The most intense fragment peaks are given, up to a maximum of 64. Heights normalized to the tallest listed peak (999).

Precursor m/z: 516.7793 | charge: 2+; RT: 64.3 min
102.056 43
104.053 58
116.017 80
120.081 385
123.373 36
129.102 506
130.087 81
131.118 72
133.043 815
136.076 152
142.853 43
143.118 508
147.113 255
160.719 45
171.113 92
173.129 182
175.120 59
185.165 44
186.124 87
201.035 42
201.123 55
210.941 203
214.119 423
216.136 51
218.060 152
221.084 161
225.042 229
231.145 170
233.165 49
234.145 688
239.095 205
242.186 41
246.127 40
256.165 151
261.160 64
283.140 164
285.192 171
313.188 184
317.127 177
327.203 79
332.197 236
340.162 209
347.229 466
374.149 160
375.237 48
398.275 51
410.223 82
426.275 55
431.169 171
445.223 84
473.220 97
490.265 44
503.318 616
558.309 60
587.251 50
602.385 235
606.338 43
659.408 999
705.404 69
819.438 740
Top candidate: (carb)-GLC(cam)GVGVISK
Match confidence: 90%
Modifications: carbamylation on the N-terminus and carbamidomethylation on C3 | Chemical formula: C43H77N13O14S | Precursor mass error: +0.7 ppm | Backbone bonds with an ion: 7 of 9 | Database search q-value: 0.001 | Organism: Clostridioides difficile | Order taken from the database: G1-L2, G6-V7
Identified fragments:
659.408  y7
133.043  imm. C(cam)
819.438  y8
234.145  y2
503.318  y5
129.102  y1-H2O
347.229  y3
214.119  b2
147.113  y1
602.385  y6
313.188  GVGV internal
173.129  IS-CO internal
317.127  C(cam)GV internal
431.169  b4
374.149  b3
218.060  C(cam)G internal
256.165  VGV internal
186.124  a2
410.223  y8 2+
130.087  y1-NH3
201.123  IS internal
216.136  y2-H2O

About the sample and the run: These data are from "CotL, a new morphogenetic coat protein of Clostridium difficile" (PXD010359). Derived from Clostridioides difficile 630. The sample: strain: 630; material: spores; extract: total spore proteins, urea 8 M. The peptides come from proteins digested with trypsin. Acquisition: HCD on Q Exactive HF.